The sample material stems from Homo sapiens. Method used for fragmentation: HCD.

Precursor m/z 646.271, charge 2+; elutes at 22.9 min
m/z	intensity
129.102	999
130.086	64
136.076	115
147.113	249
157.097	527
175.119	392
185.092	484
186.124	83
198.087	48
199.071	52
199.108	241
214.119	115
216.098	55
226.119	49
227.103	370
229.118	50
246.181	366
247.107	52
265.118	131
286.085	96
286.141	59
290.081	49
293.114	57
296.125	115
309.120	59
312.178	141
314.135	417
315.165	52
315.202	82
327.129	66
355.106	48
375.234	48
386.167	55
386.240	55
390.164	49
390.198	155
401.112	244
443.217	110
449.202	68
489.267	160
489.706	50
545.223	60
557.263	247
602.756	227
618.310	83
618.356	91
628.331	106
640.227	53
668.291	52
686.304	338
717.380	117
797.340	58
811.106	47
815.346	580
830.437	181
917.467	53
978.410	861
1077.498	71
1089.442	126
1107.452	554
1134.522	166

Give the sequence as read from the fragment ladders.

In neutral form, the 2+ precursor at m/z 646.271 has a mass of 1290.527 Da.

y series, read from the C-terminus, starting from water plus a proton (19.018):
y1 175.119: +156.101 = R
y2 312.178: +137.059 = H
y3 443.217: +131.039 = M
y4 557.263: +114.046 = N
y5 686.304: +129.041 = E
y6 815.346: +129.042 = E
y7 978.410: +163.064 = Y
y8 1107.452: +129.042 = E
Beyond the last y ion, up to the whole peptide (MH+): 184.08 = maybe P + S; order not shown

Series: b; read from: N-terminus; start: a proton (1.007):
b2 185.092: +184.085 = maybe P + S; order not shown
b3 314.135: +129.043 = E

From these steps alone: [184.085 Da]EYEENMHR.

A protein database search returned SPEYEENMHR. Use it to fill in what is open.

Gap 184.085 -> SP (184.085)
The whole peptide comes to 1290.530 Da, against 1290.527 measured.

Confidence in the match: near certain
Marked peaks: 136.076 [Imm-Y]; 157.097 [a2]; 175.119 [y1]; 185.092 [b2]; 199.108 [int(PE-CO)]; 227.103 [int(PE)]; 265.118 [int(EY-CO)]; 286.141 [a3]; 293.114 [int(EY)]; 296.125 [b3-H2O]; 312.178 [y2]; 314.135 [b3]; 390.164 [int(PEY)]; 443.217 [y3]; 489.706 [y7++]; 545.223 [y8-H2O++]; 557.263 [y4]; 602.756 [y9++]; 668.291 [y5-H2O]; 686.304 [y5]; 797.340 [y6-H2O]; 815.346 [y6]; 978.410 [y7]; 1089.442 [y8-H2O]; 1107.452 [y8]